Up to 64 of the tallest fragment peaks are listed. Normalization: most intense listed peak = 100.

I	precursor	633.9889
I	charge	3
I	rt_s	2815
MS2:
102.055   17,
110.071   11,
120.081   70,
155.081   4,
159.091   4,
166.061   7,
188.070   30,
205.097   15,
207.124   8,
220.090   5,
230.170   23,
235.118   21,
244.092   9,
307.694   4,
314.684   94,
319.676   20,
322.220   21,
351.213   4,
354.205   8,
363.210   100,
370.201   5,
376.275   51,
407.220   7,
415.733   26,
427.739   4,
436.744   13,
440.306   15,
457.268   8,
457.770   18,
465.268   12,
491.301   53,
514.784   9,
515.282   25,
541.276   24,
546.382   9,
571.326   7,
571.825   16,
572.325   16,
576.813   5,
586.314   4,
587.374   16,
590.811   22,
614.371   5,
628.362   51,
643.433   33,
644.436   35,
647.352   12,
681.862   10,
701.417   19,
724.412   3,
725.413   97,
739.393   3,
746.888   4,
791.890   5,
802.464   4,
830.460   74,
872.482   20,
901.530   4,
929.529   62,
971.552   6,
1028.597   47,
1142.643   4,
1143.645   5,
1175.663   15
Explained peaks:
* 205.097 = y1
* 739.393 = b5
* 370.201 = b5 2+
* 541.276 = b9 2+
* 590.811 = b10 2+
* 647.352 = b11 2+
* 791.890 = b13 2+
* 102.055 = immonium E
* 110.071 = immonium H
* 159.091 = immonium W
* 230.170 = intact tag
Interpretation: [TMT6plex]-ATEAHVGGEVLC[Carbamidomethyl]EIW
Conf.: highly likely
Molecular formula: C81[13C]4H131N20[15N]O26S
Monoisotopic mass: 1898.9399 Da
Precursor error: +2.6 ppm
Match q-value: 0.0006
From protein: Small ribosomal subunit protein uS8 (rpsH, A0A6P1ZCN8)
Location: 113-127
Protein's organism: Oceanidesulfovibrio marinus
Precursor neutral mass: 1898.945 Da
Order not fixed by the main ion series: A1-H5, V6-E9, C12-E13

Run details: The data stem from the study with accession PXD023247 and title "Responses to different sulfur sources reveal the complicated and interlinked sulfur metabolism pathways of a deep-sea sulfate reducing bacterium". Source organism: Oceanidesulfovibrio marinus. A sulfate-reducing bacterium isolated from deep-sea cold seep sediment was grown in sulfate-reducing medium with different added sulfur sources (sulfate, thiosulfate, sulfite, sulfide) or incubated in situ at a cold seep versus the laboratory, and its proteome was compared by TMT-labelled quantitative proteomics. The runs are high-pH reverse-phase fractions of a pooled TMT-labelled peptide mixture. Recorded for this sample: run type: fraction series; strain: CS1; material: cells. Proteins were digested with trypsin. Spectra from Q Exactive Plus, fragmentation method HCD.